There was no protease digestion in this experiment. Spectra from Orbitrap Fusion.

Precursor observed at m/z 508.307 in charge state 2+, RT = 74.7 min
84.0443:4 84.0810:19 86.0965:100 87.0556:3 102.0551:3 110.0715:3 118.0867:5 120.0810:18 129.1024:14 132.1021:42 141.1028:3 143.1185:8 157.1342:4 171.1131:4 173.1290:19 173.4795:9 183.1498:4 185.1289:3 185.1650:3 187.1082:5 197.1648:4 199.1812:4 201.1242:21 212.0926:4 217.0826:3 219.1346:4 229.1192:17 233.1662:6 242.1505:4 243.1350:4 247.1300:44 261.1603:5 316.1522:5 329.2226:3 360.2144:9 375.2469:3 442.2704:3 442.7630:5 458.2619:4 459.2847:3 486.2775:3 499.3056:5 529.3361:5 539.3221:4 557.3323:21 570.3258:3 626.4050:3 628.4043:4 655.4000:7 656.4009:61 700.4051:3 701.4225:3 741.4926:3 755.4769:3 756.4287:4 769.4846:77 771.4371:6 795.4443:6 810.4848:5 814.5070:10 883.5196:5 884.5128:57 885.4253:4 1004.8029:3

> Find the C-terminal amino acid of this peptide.
L/I = leucine or isoleucine.

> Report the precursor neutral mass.
Mass (neutral) 1014.599 Da, computed as (m/z − 1.00728) × 2.

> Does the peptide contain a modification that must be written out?
Nope.

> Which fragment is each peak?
{"y1 +L": 132.10, "y2 +D": 247.13, "y3 +I": 360.21, "y4 +V": 459.28, "b3 +KLS": 329.22, "b4 +E": 458.26, "b5 +V": 557.33, "b6 +V": 656.40, "b7 +I": 769.48, "b8 +D": 884.51, "b8++": 442.76, "y2-H2O": 229.12, "b5-H2O": 539.32, "a5": 529.34, "a6": 628.40, "a7": 741.49, "p-H2O++": 499.31, "int LS-CO": 173.13, "int LS": 201.12, "int SE": 217.08, "int SEV": 316.15, "imm. E-H2O": 84.04, "imm. K-NH3": 84.08, "imm. L/I": 86.10, "imm. E": 102.06}

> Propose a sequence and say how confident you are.
KLSEVVIDL (98%)